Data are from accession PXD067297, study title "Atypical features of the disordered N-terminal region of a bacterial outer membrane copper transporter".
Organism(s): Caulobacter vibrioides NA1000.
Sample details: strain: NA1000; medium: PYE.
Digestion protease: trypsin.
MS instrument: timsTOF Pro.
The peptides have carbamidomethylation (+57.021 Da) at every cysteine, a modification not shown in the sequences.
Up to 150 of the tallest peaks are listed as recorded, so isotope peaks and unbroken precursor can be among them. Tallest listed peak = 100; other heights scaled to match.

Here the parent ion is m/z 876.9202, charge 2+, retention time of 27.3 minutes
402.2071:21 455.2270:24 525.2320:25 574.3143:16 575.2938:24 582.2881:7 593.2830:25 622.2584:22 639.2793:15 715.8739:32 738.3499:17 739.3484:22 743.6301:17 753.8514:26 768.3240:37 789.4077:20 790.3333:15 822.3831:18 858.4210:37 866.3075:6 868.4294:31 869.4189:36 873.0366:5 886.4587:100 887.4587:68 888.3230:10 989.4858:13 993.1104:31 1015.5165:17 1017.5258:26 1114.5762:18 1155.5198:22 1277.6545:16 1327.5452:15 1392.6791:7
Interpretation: VFNDYVQ[+0.9840]PNTQVAEK (confidence 99%)
Modified residues: deamidation on Q7 | Precursor error: -6.1 ppm | Backbone bonds with an ion: 8 of 14 | Protein match: Lipoprotein (CCNA_02747, A0A0H3CD03) | Protein positions: 66-80 | Organism: Caulobacter vibrioides
Identified fragments: y5+ (574.3143); b5-NH3+ (622.2584); b5+ (639.2793); b6+ (738.3499); y13++ (753.8514); y7+ (789.4077); parent-NH3++ (868.4294); y8-NH3+ (869.4189); y8+ (886.4587); y8+ isotope (887.4587); y9+ (1015.5165); y10+ (1114.5762); y11+ (1277.6545); y12+ (1392.6791)